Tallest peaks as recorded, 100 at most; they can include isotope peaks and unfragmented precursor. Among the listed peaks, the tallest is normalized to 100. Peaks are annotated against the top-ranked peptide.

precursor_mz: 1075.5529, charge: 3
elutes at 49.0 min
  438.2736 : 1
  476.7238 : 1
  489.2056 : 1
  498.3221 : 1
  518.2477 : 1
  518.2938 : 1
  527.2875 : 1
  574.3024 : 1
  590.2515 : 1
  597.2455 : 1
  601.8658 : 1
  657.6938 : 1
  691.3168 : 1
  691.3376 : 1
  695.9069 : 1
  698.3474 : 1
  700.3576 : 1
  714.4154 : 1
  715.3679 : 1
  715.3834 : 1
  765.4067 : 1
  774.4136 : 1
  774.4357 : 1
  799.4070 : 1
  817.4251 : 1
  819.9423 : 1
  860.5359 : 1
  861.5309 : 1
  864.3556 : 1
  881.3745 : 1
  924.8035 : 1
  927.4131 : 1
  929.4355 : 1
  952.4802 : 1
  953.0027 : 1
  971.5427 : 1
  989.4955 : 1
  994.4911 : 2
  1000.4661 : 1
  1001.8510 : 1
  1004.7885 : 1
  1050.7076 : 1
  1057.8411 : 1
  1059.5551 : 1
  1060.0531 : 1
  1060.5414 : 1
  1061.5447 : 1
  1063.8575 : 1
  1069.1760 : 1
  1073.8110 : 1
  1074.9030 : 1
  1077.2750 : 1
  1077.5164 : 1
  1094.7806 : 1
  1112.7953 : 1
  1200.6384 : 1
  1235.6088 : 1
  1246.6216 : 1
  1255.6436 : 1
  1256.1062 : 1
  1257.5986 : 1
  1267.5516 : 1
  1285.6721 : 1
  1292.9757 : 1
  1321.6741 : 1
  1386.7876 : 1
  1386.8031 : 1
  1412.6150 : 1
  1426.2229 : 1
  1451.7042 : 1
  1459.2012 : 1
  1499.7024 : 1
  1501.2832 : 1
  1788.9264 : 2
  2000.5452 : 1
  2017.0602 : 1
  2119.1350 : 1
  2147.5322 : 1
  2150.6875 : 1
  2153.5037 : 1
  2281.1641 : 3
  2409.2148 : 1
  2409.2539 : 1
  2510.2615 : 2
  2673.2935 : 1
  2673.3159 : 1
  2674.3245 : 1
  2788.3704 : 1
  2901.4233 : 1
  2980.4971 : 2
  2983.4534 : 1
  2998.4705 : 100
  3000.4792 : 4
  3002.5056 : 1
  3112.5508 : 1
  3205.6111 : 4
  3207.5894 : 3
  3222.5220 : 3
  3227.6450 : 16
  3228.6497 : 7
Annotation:
m/z 860.5359: y7
m/z 601.8658: y10++
m/z 1386.8031: y12
m/z 1788.9264: y17
m/z 952.4802: y18++
m/z 2017.0602: y19
m/z 1059.5551: y20++
m/z 2281.1641: y21
m/z 2409.2148: y23
m/z 2510.2615: y24
m/z 1255.6436: y24++
m/z 2673.3159: y25
m/z 2901.4233: y27
m/z 2998.4705: y28
m/z 438.2736: b4
m/z 715.3834: b6
m/z 1321.6741: b12
m/z 971.5427: y8-NH3
m/z 765.4067: y13-NH3++
m/z 1246.6216: y24-H2O++
m/z 2980.4971: y28-H2O
m/z 698.3474: b6-NH3
m/z 799.4070: b7-NH3
m/z 518.2938: internal IKFE
m/z 714.4154: internal PIKFEV
m/z 1060.0531: y20++ isotope
m/z 2674.3245: y25 isotope
Possible sequences:
1. LIPNNYTGAYTLN(deam)GGGAC(cam)PSLTQPIKFEVK [about even]
Precursor neutral mass: 3223.637 Da

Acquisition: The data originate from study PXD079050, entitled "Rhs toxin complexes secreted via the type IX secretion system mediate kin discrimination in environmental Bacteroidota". Species sampled: Chryseobacterium nematophagum. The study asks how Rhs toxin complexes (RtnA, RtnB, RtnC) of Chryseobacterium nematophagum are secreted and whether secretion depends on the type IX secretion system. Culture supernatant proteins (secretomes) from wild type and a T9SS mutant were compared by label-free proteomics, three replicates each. Recorded for this sample: material: culture supernatant (secreted proteins); genotype: wild type; time: overnight culture; extract: TCA precipitation. Proteolysis was carried out with trypsin. For these measurements the instrument was timsTOF HT.